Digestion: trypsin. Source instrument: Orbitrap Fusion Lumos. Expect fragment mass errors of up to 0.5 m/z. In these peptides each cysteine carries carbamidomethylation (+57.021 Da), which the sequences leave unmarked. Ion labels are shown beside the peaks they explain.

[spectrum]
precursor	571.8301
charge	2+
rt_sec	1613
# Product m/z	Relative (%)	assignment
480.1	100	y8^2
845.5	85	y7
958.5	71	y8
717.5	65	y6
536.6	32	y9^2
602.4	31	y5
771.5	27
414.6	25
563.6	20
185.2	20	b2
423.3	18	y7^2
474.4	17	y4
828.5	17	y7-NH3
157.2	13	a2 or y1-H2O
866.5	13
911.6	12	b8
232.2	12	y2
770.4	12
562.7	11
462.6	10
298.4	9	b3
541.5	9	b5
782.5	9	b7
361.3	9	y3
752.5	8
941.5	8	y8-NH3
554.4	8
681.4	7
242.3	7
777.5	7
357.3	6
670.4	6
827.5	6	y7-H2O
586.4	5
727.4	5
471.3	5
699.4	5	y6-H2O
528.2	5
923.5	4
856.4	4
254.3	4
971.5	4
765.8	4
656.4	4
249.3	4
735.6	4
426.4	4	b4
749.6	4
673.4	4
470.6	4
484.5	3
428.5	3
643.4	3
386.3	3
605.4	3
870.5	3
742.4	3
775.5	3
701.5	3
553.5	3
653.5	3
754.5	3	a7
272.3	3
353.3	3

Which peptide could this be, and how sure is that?
1) ALLQDKLEGR 99%